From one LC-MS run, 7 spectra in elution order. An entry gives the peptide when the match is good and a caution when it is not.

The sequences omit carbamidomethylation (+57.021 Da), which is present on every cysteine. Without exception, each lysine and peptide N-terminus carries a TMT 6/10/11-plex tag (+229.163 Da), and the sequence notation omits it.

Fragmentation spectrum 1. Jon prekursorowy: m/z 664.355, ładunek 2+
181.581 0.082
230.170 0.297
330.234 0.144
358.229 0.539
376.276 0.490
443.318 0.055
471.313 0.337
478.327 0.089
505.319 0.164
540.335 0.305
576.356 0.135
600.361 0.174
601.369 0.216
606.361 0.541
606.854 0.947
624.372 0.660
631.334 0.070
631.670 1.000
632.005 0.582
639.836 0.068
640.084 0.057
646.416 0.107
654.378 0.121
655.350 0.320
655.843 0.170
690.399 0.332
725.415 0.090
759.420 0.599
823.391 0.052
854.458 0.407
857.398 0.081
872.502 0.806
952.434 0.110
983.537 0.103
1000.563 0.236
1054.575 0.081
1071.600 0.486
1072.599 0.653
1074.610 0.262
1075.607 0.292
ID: QLS(+79.97)NAEK
How sure: very high
Interpreted peaks: tag ion = 230.170, a(1) = 330.234, b(1) = 358.229, y(1) = 376.276, a(2) = 443.318, b(2) = 471.313, y(2) = 505.319, b(3)-H3PO4 = 540.335, y(3) = 576.356, b(4)-H3PO4 = 654.378, precursor-H2O++ = 655.350, precursor-NH3++ = 655.843, y(4) = 690.399, b(5)-H3PO4 = 725.415, y(5)-H3PO4 = 759.420, b(5) = 823.391, b(6)-H3PO4 = 854.458, y(5) = 857.398, y(6)-H3PO4 = 872.502, b(6) = 952.434

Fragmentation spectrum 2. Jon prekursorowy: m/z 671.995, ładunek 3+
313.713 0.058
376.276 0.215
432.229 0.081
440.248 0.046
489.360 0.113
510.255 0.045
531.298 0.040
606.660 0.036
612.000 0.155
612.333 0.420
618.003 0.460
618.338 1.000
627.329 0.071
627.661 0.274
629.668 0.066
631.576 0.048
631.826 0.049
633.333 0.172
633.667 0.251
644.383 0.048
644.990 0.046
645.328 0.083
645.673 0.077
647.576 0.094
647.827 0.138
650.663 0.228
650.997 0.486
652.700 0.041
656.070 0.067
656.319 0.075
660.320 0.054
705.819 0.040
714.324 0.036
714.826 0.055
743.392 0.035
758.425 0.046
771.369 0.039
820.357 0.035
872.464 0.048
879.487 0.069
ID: SDVINNM(+15.99)SS(+79.97)DHIK
How sure: low
Other contenders: SDVINNM(+15.99)S(+79.97)SDHIK [very low]
Interpreted peaks for the first candidate: y(3)++ = 313.713, y(1) = 376.276, b(2) = 432.229, y(2) = 489.360, b(3) = 531.298, b(4) = 644.383, precursor-CH4SO+++ = 650.663, precursor-CH4SO+++ isotope = 650.997, b(11)-H3PO4++ = 714.324, b(11)-H3PO4++ isotope = 714.826, b(5) = 758.425, b(6) = 872.464

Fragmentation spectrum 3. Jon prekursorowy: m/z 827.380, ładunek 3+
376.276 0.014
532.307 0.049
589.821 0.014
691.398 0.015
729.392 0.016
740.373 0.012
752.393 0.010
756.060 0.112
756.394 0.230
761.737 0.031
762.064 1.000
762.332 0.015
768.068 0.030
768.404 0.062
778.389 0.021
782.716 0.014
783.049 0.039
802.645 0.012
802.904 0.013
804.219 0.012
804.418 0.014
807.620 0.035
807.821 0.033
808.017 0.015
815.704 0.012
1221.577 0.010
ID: NTFVNYS(+79.97)S(+79.97)DNNTRTTK
How sure: low
Other contenders: NTFVNY(+79.97)SS(+79.97)DNNTRTTK [very low]; NTFVNY(+79.97)S(+79.97)SDNNTRTTK [very low]
Interpreted peaks for the first candidate: y(1) = 376.276, y(7)++ = 532.307, y(8)++ = 589.821, b(4) = 691.398

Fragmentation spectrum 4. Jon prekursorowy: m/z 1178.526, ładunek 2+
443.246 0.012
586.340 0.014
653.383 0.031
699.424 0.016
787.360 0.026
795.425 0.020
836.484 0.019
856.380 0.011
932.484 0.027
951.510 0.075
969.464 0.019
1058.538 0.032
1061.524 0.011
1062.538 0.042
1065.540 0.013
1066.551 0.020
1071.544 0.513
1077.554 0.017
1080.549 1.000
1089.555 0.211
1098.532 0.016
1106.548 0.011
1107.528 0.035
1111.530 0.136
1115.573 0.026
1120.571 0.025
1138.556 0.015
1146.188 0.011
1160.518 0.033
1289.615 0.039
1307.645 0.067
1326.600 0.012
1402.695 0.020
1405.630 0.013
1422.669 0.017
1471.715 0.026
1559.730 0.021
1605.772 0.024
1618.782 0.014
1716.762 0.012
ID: GSS(+79.97)VFS(+79.97)INNEHCGTTK
How sure: low
Other contenders: GS(+79.97)SVFS(+79.97)INNEHCGTTK [low]
Interpreted peaks for the first candidate: b(3)-H3PO4 = 443.246, b(5) = 787.360, y(5) = 795.425, b(6)-H3PO4 = 856.380, y(6) = 932.484, b(7)-H3PO4 = 969.464, y(7) = 1061.524, y(9) = 1289.615, b(10)-H3PO4 = 1326.600, y(10) = 1402.695, y(11)-H3PO4 = 1471.715, y(12)-H3PO4 = 1618.782, y(12) = 1716.762

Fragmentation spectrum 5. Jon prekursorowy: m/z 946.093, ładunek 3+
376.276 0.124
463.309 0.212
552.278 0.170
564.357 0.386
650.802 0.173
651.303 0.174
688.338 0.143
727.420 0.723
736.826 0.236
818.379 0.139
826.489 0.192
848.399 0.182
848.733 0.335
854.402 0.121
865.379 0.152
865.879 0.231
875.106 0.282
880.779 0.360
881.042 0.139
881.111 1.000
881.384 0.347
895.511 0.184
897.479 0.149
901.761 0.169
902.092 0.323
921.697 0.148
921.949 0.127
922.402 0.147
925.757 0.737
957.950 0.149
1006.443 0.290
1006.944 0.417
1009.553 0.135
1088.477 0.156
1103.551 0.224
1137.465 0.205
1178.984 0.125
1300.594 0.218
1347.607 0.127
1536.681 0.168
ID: YYHNNS(+79.97)IVGDQENS(+79.97)VYTSK
How sure: high
Interpreted peaks: y(1) = 376.276, y(2) = 463.309, b(7)-H3PO4++ = 552.278, y(3) = 564.357, b(8)++ = 650.802, b(8)++ isotope = 651.303, y(4) = 727.420, b(10)++ = 736.826, y(12)++ = 818.379, y(5) = 826.489, b(12)++ = 865.379, b(12)++ isotope = 865.879, y(6)-H3PO4 = 895.511, b(13)++ = 922.402, b(15)-H3PO4++ = 1006.443, b(15)-H3PO4++ isotope = 1006.944, y(7)-H3PO4 = 1009.553, b(7)-H3PO4 = 1103.551, b(17)-NH3++ = 1178.984, b(8) = 1300.594, y(9)-NH3 = 1347.607, y(11) = 1536.681

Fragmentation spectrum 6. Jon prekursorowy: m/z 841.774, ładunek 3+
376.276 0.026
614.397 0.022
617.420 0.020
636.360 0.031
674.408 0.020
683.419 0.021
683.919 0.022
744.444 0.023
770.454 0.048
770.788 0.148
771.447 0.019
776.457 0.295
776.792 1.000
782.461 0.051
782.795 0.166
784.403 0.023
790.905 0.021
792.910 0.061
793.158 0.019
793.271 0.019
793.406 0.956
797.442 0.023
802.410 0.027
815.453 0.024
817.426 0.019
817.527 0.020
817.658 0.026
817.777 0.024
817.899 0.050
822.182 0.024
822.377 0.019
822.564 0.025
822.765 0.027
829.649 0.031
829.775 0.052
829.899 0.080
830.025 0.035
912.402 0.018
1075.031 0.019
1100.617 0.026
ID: KLEELRSS(+79.97)S(+79.97)EELQK
How sure: very low
Other contenders: KLEELRS(+79.97)S(+79.97)SEELQK [very low]; KLEELRS(+79.97)SS(+79.97)EELQK [very low]
Interpreted peaks for the first candidate: y(1) = 376.276, b(6)++ = 614.397, y(3) = 617.420, y(12)++ = 912.402

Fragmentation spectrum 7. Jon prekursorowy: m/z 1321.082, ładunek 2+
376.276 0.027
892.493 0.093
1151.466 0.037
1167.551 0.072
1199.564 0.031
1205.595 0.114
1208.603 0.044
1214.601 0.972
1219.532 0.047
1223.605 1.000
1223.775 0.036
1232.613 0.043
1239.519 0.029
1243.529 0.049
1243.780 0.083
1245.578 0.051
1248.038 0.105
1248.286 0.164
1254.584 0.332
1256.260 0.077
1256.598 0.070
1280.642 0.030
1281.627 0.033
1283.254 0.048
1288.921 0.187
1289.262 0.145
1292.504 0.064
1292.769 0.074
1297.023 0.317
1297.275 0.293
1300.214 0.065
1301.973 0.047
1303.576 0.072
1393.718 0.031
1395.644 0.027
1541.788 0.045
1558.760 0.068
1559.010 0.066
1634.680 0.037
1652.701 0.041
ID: DTFS(+79.97)S(+79.97)SSFLICDSSENVK
How sure: very low
Other contenders: DTFS(+79.97)SSS(+79.97)FLICDSSENVK [very low]; DTFSSS(+79.97)S(+79.97)FLICDSSENVK [very low]; DTFSS(+79.97)SS(+79.97)FLICDSSENVK [very low]
Interpreted peaks for the first candidate: y(1) = 376.276, y(6) = 892.493, y(8) = 1167.551, y(9) = 1280.642, y(10) = 1393.718

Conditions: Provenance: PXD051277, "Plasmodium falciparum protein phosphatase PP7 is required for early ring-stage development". The sample material stems from Plasmodium falciparum 3D7. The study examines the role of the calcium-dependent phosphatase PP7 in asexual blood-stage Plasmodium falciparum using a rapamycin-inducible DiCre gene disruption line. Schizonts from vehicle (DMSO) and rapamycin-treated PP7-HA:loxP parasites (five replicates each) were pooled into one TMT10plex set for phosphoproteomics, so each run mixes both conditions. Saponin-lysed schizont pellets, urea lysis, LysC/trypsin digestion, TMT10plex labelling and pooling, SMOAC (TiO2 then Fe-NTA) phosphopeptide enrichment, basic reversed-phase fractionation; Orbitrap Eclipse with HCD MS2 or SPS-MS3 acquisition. The proteins had been digested by trypsin. Instrument = Orbitrap Eclipse; fragmentation = CID.